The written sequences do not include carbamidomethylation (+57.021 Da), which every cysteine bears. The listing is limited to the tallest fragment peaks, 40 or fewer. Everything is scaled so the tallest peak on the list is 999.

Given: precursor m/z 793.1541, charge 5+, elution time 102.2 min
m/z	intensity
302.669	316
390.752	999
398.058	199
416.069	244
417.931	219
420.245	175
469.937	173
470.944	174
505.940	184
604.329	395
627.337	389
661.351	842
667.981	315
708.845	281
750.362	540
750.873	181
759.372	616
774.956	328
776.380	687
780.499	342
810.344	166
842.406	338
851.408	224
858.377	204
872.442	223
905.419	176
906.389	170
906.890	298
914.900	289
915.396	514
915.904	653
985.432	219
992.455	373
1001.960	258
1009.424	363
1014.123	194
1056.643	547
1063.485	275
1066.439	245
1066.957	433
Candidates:
#1 VIEKDASEASKEETPSENGMNN(deam)GDHEVASEDGPSSVSK [about even, 60%]
#2 VIEKDASEASKEETPSEN(deam)GMNNGDHEVASEDGPSSVSK [less likely, 10%]
#3 something unlisted [less likely, 30%]
Measured neutral mass: 3960.734 Da
Identified fragments (first sequence):
y7: 661.351
y8: 776.380
y18^2 13C: 915.904
b14^2: 759.372
b14-H2O^2: 750.362
y18^2: 915.396
y6: 604.329
y10: 992.455
y20^2: 1009.424
b16-H2O^2: 842.406
y6^2: 302.669
b19^3: 667.981
y18-NH3^2: 906.890
b13^2: 708.845
y11: 1063.485
y21^2: 1066.439
b16^2: 851.408
b8: 872.442
y17^2: 858.377
y9: 905.419
y4: 420.245
y18-H2O^2: 906.389

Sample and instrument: Cleavage enzyme: trypsin. MS used: Q Exactive.